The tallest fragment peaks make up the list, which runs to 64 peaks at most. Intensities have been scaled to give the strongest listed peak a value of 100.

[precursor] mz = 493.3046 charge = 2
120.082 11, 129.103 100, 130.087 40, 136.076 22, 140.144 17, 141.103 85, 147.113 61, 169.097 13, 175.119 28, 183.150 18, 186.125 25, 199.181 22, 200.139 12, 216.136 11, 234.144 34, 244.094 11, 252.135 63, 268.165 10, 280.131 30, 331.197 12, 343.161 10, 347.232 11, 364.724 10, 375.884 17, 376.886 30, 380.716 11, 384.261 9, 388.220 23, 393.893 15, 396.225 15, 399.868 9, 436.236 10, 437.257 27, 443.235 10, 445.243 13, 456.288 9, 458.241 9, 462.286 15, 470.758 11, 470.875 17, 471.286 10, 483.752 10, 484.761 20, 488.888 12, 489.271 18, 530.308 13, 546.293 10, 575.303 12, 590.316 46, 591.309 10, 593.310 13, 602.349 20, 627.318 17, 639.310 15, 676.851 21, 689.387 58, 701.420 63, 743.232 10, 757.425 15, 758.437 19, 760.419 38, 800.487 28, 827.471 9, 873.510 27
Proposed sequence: [Carbamidomethyl]-KVVLTGPSK - 0.65 / K[Carbamidomethyl]VVLTGPSK - 0.25
Localization is not certain.
Observed mass: 984.595 Da
Explained peaks under the best match: 129.103 (y1-H2O) | 130.087 (y1-NH3) | 147.113 (y1) | 186.125 (b1) | 216.136 (y2-H2O) | 234.144 (y2) | 268.165 (b2-NH3) | 331.197 (y3) | 343.161 (int(TGPS)) | 384.261 (b3) | 388.220 (y4) | 489.271 (y5) | 602.349 (y6) | 701.420 (y7) | 800.487 (y8)

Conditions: The sample was digested using trypsin. Spectra from LTQ Orbitrap Elite, fragmentation method HCD.